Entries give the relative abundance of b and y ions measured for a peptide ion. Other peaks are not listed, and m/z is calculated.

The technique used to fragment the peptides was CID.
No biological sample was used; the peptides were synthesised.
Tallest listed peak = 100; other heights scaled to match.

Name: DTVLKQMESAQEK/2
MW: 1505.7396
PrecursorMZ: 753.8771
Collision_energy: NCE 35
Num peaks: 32
217.082 1 b2
276.155 6 y2
316.150 20 b3
343.198 1 b6(2+)
346.167 1 y6(2+)
404.214 5 y3
429.234 15 b4
473.239 1 b8(2+)
475.251 10 y4
516.755 2 b9(2+)
539.763 25 y9(2+)
552.274 2 b10(2+)
557.329 4 b5
562.283 48 y5
596.306 39 y10(2+)
616.303 1 b11(2+)
645.840 26 y11(2+)
680.824 5 b12(2+)
685.388 20 b6
691.326 30 y6
696.364 88 y12(2+)
816.428 9 b7
822.366 61 y7
945.471 18 b8
950.425 100 y8
1032.503 5 b9
1078.520 68 y9
1103.540 8 b10
1191.604 25 y10
1231.599 10 b11
1290.672 2 y11
1360.641 10 b12

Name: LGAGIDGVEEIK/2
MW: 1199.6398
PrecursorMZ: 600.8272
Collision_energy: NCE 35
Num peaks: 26
171.113 1 b2
242.150 5 b3
260.197 7 y2
299.171 11 b4
337.690 1 y6(2+)
389.239 4 y3
395.203 1 y7(2+)
412.255 21 b5
451.745 3 y8(2+)
480.256 1 y9(2+)
515.774 22 y10(2+)
518.282 14 y4
527.282 17 b6
544.285 7 y11(2+)
584.304 1 b7
617.350 4 y5
674.372 38 y6
683.372 5 b8
789.399 100 y7
812.415 4 b9
902.483 12 y8
941.457 13 b10
959.504 28 y9
1030.542 9 y10
1054.542 9 b11
1087.563 8 y11

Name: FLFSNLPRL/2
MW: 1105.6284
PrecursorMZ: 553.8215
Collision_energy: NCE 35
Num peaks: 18
261.160 38 b2
288.203 3 y2
350.211 1 y6(2+)
385.256 76 y3
408.228 12 b3
423.745 35 y7(2+)
480.287 10 y8(2+)
488.274 44 b8(2+)
495.260 7 b4
498.340 27 y4
609.303 6 b5
612.383 18 y5
699.415 36 y6
722.387 23 b6
819.440 2 b7
846.483 100 y7
959.567 2 y8
975.541 4 b8

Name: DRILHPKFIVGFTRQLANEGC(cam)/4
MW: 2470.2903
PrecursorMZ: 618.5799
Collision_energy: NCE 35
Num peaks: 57
179.048 20 y1
212.459 1 b5(3+)
236.070 45 y2
244.810 1 b6(3+)
272.135 1 b2
287.508 1 b7(3+)
318.185 3 b5(2+)
365.113 25 y3
374.226 1 b9(3+)
407.249 2 b10(3+)
426.256 1 b11(3+)
430.759 7 b7(2+)
474.222 1 y8(2+)
475.278 6 b12(3+)
479.155 53 y4
498.303 1 b4
504.293 3 b8(2+)
508.961 3 b13(3+)
550.193 48 y5
560.835 38 b9(2+)
560.995 38 b14(3+)
580.635 7 y15(3+)
598.280 8 y10(2+)
603.681 29 b15(3+)
610.369 100 b10(2+)
626.791 4 y11(2+)
635.362 24 b5
638.880 5 b11(2+)
658.672 1 y17(3+)
663.277 10 y6
676.325 1 y12(2+)
712.414 7 b12(2+)
732.415 1 b6
732.867 1 y13(2+)
762.938 4 b13(2+)
786.095 2 y20(3+)
791.335 5 y7
806.401 2 y14(2+)
840.988 2 b14(2+)
860.510 1 b7
870.448 2 y15(2+)
905.018 5 b15(2+)
947.436 2 y8
961.560 11 b16(2+)
987.504 1 y17(2+)
997.078 13 b17(2+)
1007.578 1 b8
1048.484 1 y9
1054.100 1 b18(2+)
1118.621 1 b19(2+)
1120.663 1 b9
1147.132 1 b20(2+)
1195.552 1 y10
1219.731 1 b10
1252.574 1 y11
1276.752 1 b11
1423.821 1 b12

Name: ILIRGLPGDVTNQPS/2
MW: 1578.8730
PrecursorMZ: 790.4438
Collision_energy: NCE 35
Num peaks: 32
227.175 1 b2
331.161 3 y3
340.259 1 b3
410.774 1 b8(2+)
445.204 2 y4
468.287 1 b9(2+)
496.361 4 b4
517.821 1 b10(2+)
546.252 9 y5
553.382 1 b5
568.345 1 b11(2+)
620.818 1 y12(2+)
625.367 3 b12(2+)
645.320 6 y6
666.466 100 b6
677.360 3 y13(2+)
689.396 77 b13(2+)
737.922 8 b14(2+)
760.347 1 y7
763.519 3 b7
817.369 1 y8
820.540 2 b8
914.421 81 y9
935.567 10 b9
1027.505 1 y10
1034.636 24 b10
1084.527 3 y11
1135.683 9 b11
1240.628 2 y12
1249.726 12 b12
1353.712 1 y13
1377.785 58 b13

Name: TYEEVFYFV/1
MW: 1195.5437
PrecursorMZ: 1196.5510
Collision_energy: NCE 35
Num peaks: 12
394.161 1 b3
428.218 1 y3
523.203 5 b4
575.286 4 y4
622.272 13 b5
674.355 2 y5
769.340 27 b6
803.397 6 y6
932.404 82 b7
932.440 82 y7
1079.472 100 b8
1095.503 1 y8

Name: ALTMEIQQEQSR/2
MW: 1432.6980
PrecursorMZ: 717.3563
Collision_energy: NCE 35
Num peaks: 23
262.151 21 y2
286.176 14 b3
388.188 4 y6(2+)
390.210 38 y3
417.217 7 b4
509.252 7 y8(2+)
519.252 62 y4
546.259 23 b5
574.772 12 y9(2+)
625.296 83 y10(2+)
647.311 82 y5
659.343 51 b6
681.838 19 y11(2+)
775.369 100 y6
787.402 31 b7
888.453 72 y7
915.460 43 b8
1017.496 52 y8
1044.503 39 b9
1148.536 27 y9
1172.562 43 b10
1249.584 12 y10
1259.594 16 b11

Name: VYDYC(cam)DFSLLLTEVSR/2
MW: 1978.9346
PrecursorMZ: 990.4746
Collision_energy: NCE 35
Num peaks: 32
361.219 10 y3
378.166 10 b3
490.262 28 y4
509.301 1 y9(2+)
541.229 5 b4
591.310 83 y5
640.348 1 y11(2+)
701.260 9 b5
704.394 100 y6
720.364 3 y12(2+)
801.895 8 y13(2+)
816.287 11 b6
817.478 88 y7
859.409 4 y14(2+)
930.562 37 y8
940.940 5 y15(2+)
963.355 25 b7
1017.594 69 y9
1050.387 9 b8
1163.471 23 b9
1164.662 38 y10
1276.555 40 b10
1279.689 43 y11
1389.640 32 b11
1439.720 43 y12
1490.687 8 b12
1602.783 16 y13
1619.730 5 b13
1717.810 15 y14
1718.798 15 b14
1805.830 3 b15
1880.874 1 y15

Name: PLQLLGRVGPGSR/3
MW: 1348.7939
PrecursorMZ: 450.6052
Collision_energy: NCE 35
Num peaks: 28
160.090 1 y3(2+)
175.119 1 y1
208.616 1 y4(2+)
211.144 7 b2
237.127 1 y5(2+)
262.151 1 y2
319.172 1 y3
339.203 9 b3
364.712 1 y7(2+)
389.750 3 b7(2+)
393.222 18 y8(2+)
416.225 4 y4
439.285 3 b8(2+)
449.764 1 y9(2+)
467.795 3 b9(2+)
473.247 3 y5
506.307 25 y10(2+)
565.371 3 b5
570.336 100 y11(2+)
572.315 3 y6
622.392 1 b6
626.878 25 y12(2+)
728.416 1 y7
778.493 1 b7
785.438 1 y8
877.562 1 b8
898.522 1 y9
934.583 1 b9

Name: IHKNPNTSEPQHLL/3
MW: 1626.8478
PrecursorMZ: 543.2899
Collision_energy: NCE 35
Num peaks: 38
190.126 1 b3(2+)
245.186 6 y2
247.148 1 b4(2+)
251.150 25 b2
295.674 1 b5(2+)
304.182 8 y5(2+)
352.696 5 b6(2+)
368.703 1 y6(2+)
379.245 2 b3
382.245 9 y3
403.219 5 b7(2+)
412.219 10 y7(2+)
446.735 15 b8(2+)
493.288 20 b4
510.303 3 y4
511.257 22 b9(2+)
519.764 3 y9(2+)
568.291 9 y10(2+)
590.341 2 b5
607.356 39 y5
623.812 36 b11(2+)
625.312 6 y11(2+)
689.360 100 y12(2+)
692.342 67 b12(2+)
704.384 3 b6
736.399 6 y6
748.884 7 b13(2+)
757.889 17 y13(2+)
805.432 2 b7
823.431 15 y7
892.464 1 b8
924.479 5 y8
1021.506 3 b9
1038.521 1 y9
1118.559 1 b10
1135.574 2 y10
1246.617 1 b11
1249.617 1 y11

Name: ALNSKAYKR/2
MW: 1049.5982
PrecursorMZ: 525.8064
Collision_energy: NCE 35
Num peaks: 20
175.119 47 y1
185.128 15 b2
269.161 3 y4(2+)
293.171 3 b6(2+)
299.171 18 b3
303.214 17 y2
333.208 9 y5(2+)
376.724 11 y6(2+)
386.203 14 b4
433.746 100 y7(2+)
466.277 39 y3
490.288 50 y8(2+)
514.298 50 b5
537.314 88 y4
585.336 15 b6
665.409 31 y5
748.399 22 b7
752.441 48 y6
866.484 33 y7
876.494 28 b8

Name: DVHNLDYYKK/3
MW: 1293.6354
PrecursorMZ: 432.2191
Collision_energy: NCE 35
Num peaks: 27
138.108 1 y2(2+)
147.113 4 y1
215.103 11 b2
219.639 2 y3(2+)
233.606 1 b4(2+)
275.208 5 y2
290.148 2 b5(2+)
301.171 100 y4(2+)
347.661 15 b6(2+)
352.162 9 b3
358.684 6 y5(2+)
415.226 12 y6(2+)
429.193 1 b7(2+)
438.271 16 y3
466.204 8 b4
472.248 27 y7(2+)
510.725 1 b8(2+)
574.772 2 b9(2+)
579.289 14 b5
590.311 4 y9(2+)
601.334 32 y4
694.315 41 b6
716.361 10 y5
829.445 2 y6
857.379 3 b7
943.488 3 y7
1020.442 3 b8

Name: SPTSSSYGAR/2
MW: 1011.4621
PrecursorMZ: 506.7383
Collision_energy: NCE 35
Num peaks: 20
175.119 6 y1
185.092 24 b2
246.156 4 y2
286.140 13 b3
303.178 26 y3
364.172 2 y7(2+)
373.172 14 b4
414.696 32 y8(2+)
460.204 17 b5
463.222 87 y9(2+)
466.241 41 y4
547.236 5 b6
553.273 54 y5
640.305 94 y6
710.299 7 b7
727.337 100 y7
767.321 2 b8
828.385 84 y8
838.358 10 b9
925.437 4 y9

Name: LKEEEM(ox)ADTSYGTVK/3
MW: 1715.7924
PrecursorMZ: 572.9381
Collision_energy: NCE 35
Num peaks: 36
186.118 1 b3(2+)
242.186 11 b2
246.181 2 y2
284.160 2 y5(2+)
315.161 1 b5(2+)
327.676 1 y6(2+)
347.229 5 y3
371.229 4 b3
378.200 10 y7(2+)
388.678 21 b6(2+)
404.250 21 y4
435.714 2 y8(2+)
471.232 4 y9(2+)
481.710 44 b8(2+)
500.271 9 b4
532.234 30 b9(2+)
544.750 10 y10(2+)
567.314 100 y5
609.271 3 y11(2+)
629.314 8 b5
654.346 33 y6
657.282 9 b11(2+)
673.793 1 y12(2+)
685.793 3 b12(2+)
738.314 8 y13(2+)
755.393 37 y7
776.349 15 b6
785.851 3 b14(2+)
802.361 4 y14(2+)
847.387 8 b7
870.420 13 y8
941.457 9 y9
962.414 7 b8
1063.461 1 b9
1150.493 1 b10
1217.535 1 y11